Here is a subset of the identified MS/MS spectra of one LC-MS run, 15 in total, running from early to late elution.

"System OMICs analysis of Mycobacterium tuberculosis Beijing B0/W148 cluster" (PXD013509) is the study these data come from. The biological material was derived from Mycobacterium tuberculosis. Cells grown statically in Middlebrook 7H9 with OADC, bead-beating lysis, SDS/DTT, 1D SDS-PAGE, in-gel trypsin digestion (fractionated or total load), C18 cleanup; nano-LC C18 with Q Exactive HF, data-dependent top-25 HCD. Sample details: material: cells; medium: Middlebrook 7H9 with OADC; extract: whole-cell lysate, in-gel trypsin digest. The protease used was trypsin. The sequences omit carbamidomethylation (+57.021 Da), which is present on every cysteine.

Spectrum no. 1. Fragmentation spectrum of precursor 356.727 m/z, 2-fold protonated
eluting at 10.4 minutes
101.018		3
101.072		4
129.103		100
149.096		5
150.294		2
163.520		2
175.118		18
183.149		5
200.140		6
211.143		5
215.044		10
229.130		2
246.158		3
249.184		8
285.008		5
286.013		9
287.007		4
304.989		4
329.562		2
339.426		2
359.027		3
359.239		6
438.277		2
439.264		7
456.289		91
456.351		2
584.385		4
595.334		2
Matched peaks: y1 +R at 175.118, y2 +A at 246.158, y3 +L at 359.239, y4 +P at 456.289, y5 +K at 584.385, y2-NH3 at 229.130, y4-H2O at 438.277, y4-NH3 at 439.264, a2 at 101.072, internal-PL-CO at 183.149, internal-AK at 200.140, internal-PL at 211.143
Peptide call: GAKPLAR
Est. probability: 99%
Runners-up: -
Calculated monoisotopic mass: 711.4392 Da; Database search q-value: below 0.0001

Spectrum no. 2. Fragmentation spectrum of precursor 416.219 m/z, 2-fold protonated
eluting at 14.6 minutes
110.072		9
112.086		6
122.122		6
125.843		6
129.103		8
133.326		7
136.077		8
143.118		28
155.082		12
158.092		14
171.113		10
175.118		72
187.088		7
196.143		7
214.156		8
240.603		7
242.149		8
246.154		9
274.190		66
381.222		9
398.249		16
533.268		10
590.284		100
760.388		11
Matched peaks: y1 +R at 175.118, y2 +V at 274.190, y5 +GSD at 533.268, y6 +G at 590.284, y8 +GI at 760.388, b3 +AGI at 242.149, y1-NH3 at 158.092, a3 at 214.156, internal-GI-CO at 143.118, internal-GI at 171.113, immonium R-NH3 at 112.086
Peptide call: AGIGGSDVR
Est. probability: 99%
Runners-up: -
Calculated monoisotopic mass: 830.4246 Da; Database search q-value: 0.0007

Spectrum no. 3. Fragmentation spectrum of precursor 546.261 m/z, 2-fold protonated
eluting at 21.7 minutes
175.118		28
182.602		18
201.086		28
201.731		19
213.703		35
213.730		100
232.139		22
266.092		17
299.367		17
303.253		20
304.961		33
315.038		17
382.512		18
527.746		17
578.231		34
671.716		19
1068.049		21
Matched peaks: y1 +R at 175.118, y2 +G at 232.139, y5 +ACD at 578.231, b2 +AE at 201.086
Peptide call: AELTVACDGR
Est. probability: 90%
Runners-up: -
Calculated monoisotopic mass: 1090.5077 Da; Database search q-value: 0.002

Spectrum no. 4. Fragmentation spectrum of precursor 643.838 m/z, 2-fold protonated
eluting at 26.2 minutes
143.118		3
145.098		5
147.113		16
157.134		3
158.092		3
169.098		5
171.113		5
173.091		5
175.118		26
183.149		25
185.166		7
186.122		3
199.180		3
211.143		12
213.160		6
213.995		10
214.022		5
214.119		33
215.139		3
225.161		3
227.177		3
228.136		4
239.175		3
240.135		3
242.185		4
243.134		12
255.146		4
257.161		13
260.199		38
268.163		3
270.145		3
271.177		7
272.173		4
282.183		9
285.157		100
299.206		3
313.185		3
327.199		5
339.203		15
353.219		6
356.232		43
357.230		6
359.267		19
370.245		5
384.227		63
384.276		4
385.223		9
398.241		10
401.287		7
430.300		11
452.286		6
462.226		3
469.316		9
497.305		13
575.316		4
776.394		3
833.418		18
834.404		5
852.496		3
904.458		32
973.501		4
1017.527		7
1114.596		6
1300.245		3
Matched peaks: y1 +R at 175.118, y4 +ATD at 462.226, y5 +I at 575.316, y7 +NS at 776.394, y8 +G at 833.418, y9 +A at 904.458, y10 +L at 1017.527, y11 +P at 1114.596, b2 +TA at 173.091, b3 +P at 270.145, y1-NH3 at 158.092, a2 at 145.098
Peptide call: TAPLAGNSIATDR
Est. probability: 99%
Runners-up: -
Calculated monoisotopic mass: 1285.6626 Da; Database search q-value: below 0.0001

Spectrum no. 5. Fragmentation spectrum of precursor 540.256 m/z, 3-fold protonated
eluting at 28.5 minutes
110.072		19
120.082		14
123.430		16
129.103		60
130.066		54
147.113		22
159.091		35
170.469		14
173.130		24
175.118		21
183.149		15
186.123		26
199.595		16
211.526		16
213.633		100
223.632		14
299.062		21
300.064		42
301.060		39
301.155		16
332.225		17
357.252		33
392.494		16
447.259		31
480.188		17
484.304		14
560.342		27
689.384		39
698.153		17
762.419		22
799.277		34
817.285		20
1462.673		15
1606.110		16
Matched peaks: y1 +K at 147.113, y3 +GK at 332.225, y4 +D at 447.259, y5 +I at 560.342, y6 +E at 689.384, b7 at 817.285, y1-H2O at 129.103, b5-CH4SO at 480.188, b7-H2O at 799.277, immonium H at 110.072, immonium W at 159.091
Peptide call: HM(+15.99)GSDWSIEIDGKK
Est. probability: 90%
Runners-up: -
Calculated monoisotopic mass: 1617.7457 Da; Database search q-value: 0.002

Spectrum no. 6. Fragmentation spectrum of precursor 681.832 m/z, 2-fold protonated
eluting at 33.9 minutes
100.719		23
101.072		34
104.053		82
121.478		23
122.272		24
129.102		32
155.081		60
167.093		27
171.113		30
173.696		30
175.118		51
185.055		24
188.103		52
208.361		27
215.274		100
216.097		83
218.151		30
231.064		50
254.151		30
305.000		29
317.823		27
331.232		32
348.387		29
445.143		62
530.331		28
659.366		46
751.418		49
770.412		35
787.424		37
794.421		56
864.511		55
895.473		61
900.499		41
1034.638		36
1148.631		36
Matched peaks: y2 +AK at 218.151, y3 +I at 331.232, y5 +AQ at 530.331, y6 +E at 659.366, y7 +Q at 787.424, y8 +L at 900.499, b2 +DD at 231.064, y1-H2O at 129.102, y7-NH3 at 770.412, b4-H2O at 445.143, immonium Q at 101.072, immonium M at 104.053
Peptide call: DDMTLQEAQIAK
Est. probability: 99%
Runners-up: -
Calculated monoisotopic mass: 1361.6497 Da; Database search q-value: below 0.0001

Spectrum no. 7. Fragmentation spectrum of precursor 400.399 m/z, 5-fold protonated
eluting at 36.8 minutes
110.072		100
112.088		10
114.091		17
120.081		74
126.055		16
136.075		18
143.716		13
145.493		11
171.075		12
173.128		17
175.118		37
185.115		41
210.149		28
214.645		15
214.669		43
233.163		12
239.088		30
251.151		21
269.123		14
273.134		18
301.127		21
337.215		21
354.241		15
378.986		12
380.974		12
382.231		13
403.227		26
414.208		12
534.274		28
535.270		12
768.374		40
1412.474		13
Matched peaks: y1 +R at 175.118, y3 +VE at 403.227, y4 +M at 534.274, y6 +PH at 768.374, internal-LH at 251.151, immonium H at 110.072, immonium R-NH3 at 112.088, immonium F at 120.081, immonium Y at 136.075
Peptide call: SERPAFELHYPHMVER
Est. probability: 90%
Runners-up: -
Calculated monoisotopic mass: 1996.9578 Da; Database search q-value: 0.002

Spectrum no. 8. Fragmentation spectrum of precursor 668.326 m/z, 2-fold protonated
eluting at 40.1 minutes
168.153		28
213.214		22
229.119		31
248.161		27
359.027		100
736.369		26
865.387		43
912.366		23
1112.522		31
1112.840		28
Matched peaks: y2 +TK at 248.161, y7 at 736.369, b2 +LD at 229.119
Peptide call: LDLEECATGVTK
Est. probability: 90%
Runners-up: -
Calculated monoisotopic mass: 1334.6388 Da; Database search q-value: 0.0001

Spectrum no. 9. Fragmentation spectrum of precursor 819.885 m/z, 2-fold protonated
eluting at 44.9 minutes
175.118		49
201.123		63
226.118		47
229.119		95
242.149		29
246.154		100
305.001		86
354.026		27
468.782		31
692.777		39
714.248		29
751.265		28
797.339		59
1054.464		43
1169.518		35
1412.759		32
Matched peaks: y1 +R at 175.118, y2 +A at 246.154, y7 at 797.339, y10 +GTV at 1054.464, y11 +D at 1169.518, b2 +VE at 229.119, a2 at 201.123, internal-LQ at 242.149
Peptide call: VELQDGTVTGDYDAR
Est. probability: 90%
Runners-up: -
Calculated monoisotopic mass: 1637.7533 Da; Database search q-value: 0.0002

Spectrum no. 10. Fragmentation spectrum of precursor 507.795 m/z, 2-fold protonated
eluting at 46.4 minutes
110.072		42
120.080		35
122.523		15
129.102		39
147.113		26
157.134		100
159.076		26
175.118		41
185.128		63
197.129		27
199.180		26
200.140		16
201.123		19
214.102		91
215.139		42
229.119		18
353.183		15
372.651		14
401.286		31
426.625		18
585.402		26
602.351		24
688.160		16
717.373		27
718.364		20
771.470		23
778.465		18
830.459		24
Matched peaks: y1 +K at 147.113, y6 at 602.351, y7 +D at 717.373, y8 +L at 830.459, b2 +AL at 185.128, y1-H2O at 129.102, y2-H2O at 200.140, y2-NH3 at 201.123, a2 at 157.134
Peptide call: ALLDLGDVAK
Est. probability: 90%
Runners-up: -
Calculated monoisotopic mass: 1013.5757 Da; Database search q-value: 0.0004

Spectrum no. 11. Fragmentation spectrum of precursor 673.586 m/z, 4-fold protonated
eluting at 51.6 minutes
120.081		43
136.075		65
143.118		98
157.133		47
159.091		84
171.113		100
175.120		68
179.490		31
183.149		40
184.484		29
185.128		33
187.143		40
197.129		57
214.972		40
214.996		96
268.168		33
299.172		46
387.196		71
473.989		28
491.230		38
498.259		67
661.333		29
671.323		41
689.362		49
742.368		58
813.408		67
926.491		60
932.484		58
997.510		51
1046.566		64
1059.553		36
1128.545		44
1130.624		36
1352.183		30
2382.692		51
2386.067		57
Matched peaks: y1 +R at 175.120, y3 +PD at 387.196, y5 +FH at 671.323, y6 +A at 742.368, y7 +A at 813.408, y8 +L at 926.491, y9 +A at 997.510, y10 +M at 1128.545, b2 +GL at 171.113, b8 at 661.333, a2 at 143.118, internal-LA-CO at 157.133, internal-LA at 185.128, internal-AAVG at 299.172, immonium F at 120.081, immonium Y at 136.075
Peptide call: GLAPGGHAAVGAAQGGYGAMALAAFHPDR
Est. probability: 90%
Runners-up: -
Calculated monoisotopic mass: 2690.3136 Da; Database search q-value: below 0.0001

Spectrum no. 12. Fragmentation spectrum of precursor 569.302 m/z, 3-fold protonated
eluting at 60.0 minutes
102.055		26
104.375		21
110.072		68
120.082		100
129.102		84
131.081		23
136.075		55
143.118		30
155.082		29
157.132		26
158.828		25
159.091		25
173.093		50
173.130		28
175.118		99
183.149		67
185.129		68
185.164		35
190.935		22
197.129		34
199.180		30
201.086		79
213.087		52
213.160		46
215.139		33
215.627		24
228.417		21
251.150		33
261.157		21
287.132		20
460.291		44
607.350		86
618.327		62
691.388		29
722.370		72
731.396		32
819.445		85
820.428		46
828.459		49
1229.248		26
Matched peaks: y1 +R at 175.118, y4 +ALT at 460.291, y5 +F at 607.350, y6 +D at 722.370, y7 +P at 819.445, b2 +GP at 155.082, internal-AAGS at 287.132, immonium F at 120.082
Peptide call: GPVTFAAGSVPDFALTR
Est. probability: 90%
Runners-up: -
Calculated monoisotopic mass: 1704.8835 Da; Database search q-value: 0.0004

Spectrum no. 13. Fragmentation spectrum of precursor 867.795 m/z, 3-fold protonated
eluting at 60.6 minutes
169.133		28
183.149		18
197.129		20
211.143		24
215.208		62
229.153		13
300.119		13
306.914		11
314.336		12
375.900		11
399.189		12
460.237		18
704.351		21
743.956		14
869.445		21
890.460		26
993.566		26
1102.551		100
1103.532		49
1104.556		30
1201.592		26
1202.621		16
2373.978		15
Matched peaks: y4 at 460.237, y6 +IM at 704.351, y8 +SV at 890.460, y10 +PD at 1102.551, y11 +V at 1201.592, b2 +IP at 211.143, b8 at 993.566, a2 at 183.149, internal-PV-CO at 169.133, internal-PV at 197.129, internal-PDS at 300.119, internal-VPDS at 399.189
Peptide call: IPLYQIHQPNPVVPDSVIMPGMR
Est. probability: 90%
Runners-up: -
Calculated monoisotopic mass: 2600.3607 Da; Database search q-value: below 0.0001

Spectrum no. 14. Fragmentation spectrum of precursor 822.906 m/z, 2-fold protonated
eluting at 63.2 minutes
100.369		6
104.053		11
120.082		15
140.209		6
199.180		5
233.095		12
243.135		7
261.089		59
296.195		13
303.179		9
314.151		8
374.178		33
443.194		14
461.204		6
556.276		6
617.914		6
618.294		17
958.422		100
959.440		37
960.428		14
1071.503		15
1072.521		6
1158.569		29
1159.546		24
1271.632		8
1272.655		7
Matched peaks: y3 +AGR at 303.179, y5 +EW at 618.294, y8 +PQD at 958.422, y9 +L at 1071.503, y10 +S at 1158.569, y11 +L at 1271.632, b2 +ME at 261.089, b3 +L at 374.178, b5-H2O at 556.276, a2 at 233.095, internal-EL at 243.135, immonium M at 104.053
Peptide call: MELLSLPQDEWAGR
Est. probability: 99%
Runners-up: -
Calculated monoisotopic mass: 1643.7977 Da; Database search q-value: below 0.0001

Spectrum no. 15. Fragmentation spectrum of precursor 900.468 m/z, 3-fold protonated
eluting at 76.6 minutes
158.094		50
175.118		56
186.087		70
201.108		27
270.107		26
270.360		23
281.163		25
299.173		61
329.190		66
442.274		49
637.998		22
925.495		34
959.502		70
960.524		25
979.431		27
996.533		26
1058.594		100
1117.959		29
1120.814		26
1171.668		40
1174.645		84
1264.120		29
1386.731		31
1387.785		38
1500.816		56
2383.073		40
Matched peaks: y1 +R at 175.118, y3 +PG at 329.190, y4 +I at 442.274, y10 at 1174.645, b3 +GLQ at 299.173, b9 at 925.495, b10 +A at 996.533, y1-NH3 at 158.094, b3-H2O at 281.163
Peptide call: GLQAHFTAVADATELPMLLYDIPGR
Est. probability: 90%
Runners-up: -
Calculated monoisotopic mass: 2698.3789 Da; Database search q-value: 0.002